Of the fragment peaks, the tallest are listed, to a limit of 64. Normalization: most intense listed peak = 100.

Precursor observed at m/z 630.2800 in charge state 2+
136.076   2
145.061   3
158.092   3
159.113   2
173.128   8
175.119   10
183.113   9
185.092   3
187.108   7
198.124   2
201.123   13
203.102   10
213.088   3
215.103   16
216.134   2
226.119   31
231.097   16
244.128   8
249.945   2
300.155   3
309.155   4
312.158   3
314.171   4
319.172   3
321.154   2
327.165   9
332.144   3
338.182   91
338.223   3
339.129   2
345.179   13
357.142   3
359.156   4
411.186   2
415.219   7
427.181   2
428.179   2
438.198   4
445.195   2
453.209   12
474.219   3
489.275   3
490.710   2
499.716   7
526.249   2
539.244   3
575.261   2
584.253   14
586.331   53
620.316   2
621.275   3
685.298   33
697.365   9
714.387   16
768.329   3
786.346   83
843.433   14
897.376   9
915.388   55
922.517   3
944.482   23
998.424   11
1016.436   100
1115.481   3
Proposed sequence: GSVTETTMDYR
Confidence: 99%
Modified residues: none
Elemental formula: C51H82N14O21S
Calculated monoisotopic mass: 1258.5500 Da
Mass error: -3.6 ppm
Organism: Homo sapiens
Precursor neutral mass: 1258.545 Da
Residues whose order the peaks leave open: G1-S2
Ion assignments: {"175.119": "y1", "338.182": "y2", "453.209": "y3", "584.253": "y4", "685.298": "y5", "786.346": "y6", "915.388": "y7", "1016.436": "y8", "145.061": "b2", "244.128": "b3", "345.179": "b4", "474.219": "b5", "158.092": "y1-NH3", "321.154": "y2-NH3", "768.329": "y6-H2O", "897.376": "y7-H2O", "998.424": "y8-H2O", "499.716": "y8-H2O²⁺", "226.119": "b3-H2O", "327.165": "b4-H2O", "216.134": "a3", "621.275": "p-H2O²⁺", "159.113": "SV-CO internal", "173.128": "VT-CO internal", "183.113": "VT-H2O internal", "185.092": "TT-H2O internal", "187.108": "SV internal", "201.123": "VT internal", "203.102": "TT internal", "213.088": "TE-H2O internal", "231.097": "TE internal", "332.144": "TET internal", "136.076": "Imm-Y"}

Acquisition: Sample: Homo sapiens. The peptide ions were fragmented by HCD.